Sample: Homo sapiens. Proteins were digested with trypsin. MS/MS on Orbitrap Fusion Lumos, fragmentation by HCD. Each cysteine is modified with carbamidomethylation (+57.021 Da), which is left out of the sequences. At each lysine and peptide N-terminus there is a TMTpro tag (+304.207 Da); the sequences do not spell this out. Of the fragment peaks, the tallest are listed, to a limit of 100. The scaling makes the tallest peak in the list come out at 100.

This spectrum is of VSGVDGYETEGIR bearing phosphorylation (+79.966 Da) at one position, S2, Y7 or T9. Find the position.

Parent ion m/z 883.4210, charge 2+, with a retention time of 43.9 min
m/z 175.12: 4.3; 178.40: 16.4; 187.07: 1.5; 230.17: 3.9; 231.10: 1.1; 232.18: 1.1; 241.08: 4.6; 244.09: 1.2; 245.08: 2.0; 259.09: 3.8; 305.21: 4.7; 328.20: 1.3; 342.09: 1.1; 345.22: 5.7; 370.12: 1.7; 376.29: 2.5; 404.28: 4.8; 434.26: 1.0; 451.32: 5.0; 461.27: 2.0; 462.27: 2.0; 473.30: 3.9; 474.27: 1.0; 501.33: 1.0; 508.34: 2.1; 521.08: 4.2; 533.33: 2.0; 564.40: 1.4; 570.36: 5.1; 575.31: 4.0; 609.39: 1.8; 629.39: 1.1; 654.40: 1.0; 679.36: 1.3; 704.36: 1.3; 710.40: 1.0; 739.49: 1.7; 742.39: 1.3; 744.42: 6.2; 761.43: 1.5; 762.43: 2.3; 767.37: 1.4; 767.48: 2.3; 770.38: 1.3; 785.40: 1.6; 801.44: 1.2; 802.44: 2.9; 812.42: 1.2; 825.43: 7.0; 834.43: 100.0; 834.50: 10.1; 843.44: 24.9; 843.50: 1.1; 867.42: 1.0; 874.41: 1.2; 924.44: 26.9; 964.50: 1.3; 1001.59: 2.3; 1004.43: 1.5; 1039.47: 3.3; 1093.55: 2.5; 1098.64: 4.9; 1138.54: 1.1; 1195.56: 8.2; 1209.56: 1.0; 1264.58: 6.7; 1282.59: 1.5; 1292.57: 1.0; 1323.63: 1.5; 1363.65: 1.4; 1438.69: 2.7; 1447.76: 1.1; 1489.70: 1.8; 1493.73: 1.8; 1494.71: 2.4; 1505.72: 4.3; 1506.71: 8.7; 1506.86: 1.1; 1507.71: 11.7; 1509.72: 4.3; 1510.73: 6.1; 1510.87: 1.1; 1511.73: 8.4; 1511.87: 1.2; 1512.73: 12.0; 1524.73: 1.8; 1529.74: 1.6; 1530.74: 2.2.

A modification at S2 accounts for y8 at 924.44, y9 at 1039.47 and y11 at 1195.56, whereas one at Y7 does not. Compatible with y5 at 575.31, y8 at 924.44 and y11 at 1195.56: S2. Not compatible: T9. Answer: S2 (VS[+79.9663]GVDGYETEGIR).

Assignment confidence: very high, 99%
Identified fragments:
mz,ion
175.12,y1
187.07,internal EG
231.10,internal ET
305.21,whole tag
328.20,y3-NH3
345.22,y3
376.29,a1
404.28,b1
473.30,b2-H3PO4
474.27,y4
575.31,y5
629.39,b4-H3PO4
704.36,y6
744.42,b5-H3PO4
801.44,b6-H3PO4
834.43,p-H3PO4++
867.42,y7
874.41,p-H2O++
924.44,y8
964.50,b7-H3PO4
1039.47,y9
1093.55,b8-H3PO4
1138.54,y10
1195.56,y11
1264.58,y12-H3PO4
1292.57,b9
1323.63,b10-H3PO4